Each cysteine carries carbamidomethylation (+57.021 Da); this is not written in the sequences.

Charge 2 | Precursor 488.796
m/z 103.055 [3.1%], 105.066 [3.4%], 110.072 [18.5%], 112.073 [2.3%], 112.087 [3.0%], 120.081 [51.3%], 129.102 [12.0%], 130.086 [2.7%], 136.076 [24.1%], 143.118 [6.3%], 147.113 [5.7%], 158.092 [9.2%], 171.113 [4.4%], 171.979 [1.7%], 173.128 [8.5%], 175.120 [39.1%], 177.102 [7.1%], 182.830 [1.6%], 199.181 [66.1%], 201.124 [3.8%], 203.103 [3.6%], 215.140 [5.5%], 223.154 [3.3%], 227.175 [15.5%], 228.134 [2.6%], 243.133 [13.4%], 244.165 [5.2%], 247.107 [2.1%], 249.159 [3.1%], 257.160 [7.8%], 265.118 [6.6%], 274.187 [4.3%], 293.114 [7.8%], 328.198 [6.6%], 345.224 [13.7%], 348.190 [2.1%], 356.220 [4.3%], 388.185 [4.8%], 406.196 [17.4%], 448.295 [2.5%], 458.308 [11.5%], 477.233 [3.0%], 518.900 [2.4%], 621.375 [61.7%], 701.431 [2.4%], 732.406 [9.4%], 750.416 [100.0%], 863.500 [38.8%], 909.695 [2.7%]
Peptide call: IIEYLAVR
Confidence in the match: tentative, 50%
Also possible: ILEYLAVR - tentative, 50%
The I/L forms fit the peaks equally well.
Measured neutral mass: 975.577 Da
Ion assignments for the leading candidate: {"immonium R-NH3": 112.087, "immonium Y": 136.076, "int(AV-CO)": 143.118, "y1-NH3": 158.092, "int(AV)": 171.113, "y1": 175.120, "a2": 199.181, "int(IE-CO)": 215.140, "b2": 227.175, "int(IE)": 243.133, "y2-NH3": 257.160, "int(EY-CO)": 265.118, "y2": 274.187, "int(EY)": 293.114, "y3-NH3": 328.198, "y3": 345.224, "int(YLA)": 348.190, "b3": 356.220, "int(IEY-H2O)": 388.185, "int(IEY)": 406.196, "y4": 458.308, "int(EYLA)": 477.233, "y5": 621.375, "y6-H2O": 732.406, "y6": 750.416, "y7": 863.500}

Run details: The sample: organism: Treponema pedis; material: cell pellet. Digestion protease: trypsin. Spectra were acquired on Q Exactive.